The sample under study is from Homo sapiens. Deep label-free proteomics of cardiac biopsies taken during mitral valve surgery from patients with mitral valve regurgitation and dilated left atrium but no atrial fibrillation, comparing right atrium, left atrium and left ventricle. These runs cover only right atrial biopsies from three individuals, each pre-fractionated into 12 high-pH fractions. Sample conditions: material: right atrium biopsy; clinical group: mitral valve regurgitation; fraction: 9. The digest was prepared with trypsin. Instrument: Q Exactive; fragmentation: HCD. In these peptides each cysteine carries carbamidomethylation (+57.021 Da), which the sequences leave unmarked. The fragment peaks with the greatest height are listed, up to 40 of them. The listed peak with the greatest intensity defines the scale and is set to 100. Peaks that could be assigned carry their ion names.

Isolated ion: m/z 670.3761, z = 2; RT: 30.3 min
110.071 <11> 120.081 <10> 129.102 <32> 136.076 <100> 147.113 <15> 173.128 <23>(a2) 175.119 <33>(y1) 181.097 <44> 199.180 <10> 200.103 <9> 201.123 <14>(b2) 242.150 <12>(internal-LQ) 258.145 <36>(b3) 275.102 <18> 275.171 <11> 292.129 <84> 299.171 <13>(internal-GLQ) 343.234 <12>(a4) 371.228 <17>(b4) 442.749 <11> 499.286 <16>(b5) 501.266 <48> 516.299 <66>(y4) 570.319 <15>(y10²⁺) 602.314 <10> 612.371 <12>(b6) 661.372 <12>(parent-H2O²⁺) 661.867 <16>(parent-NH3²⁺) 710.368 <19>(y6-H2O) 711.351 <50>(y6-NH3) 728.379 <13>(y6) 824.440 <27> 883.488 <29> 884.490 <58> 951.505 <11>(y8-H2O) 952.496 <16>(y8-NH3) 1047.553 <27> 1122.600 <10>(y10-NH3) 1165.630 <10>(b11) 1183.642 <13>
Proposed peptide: SLGLQLPDGQRR
Estimated probability: 0.99
Elemental formula: C56H98N20O18; Calculated mass: 1338.7368 Da; Precursor mass error: +0.6 ppm; Cleavages seen: 7 of 11; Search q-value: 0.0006; Protein: Phosphoribosylformylglycinamidine synthase (PFAS, O15067); Residues: 407-418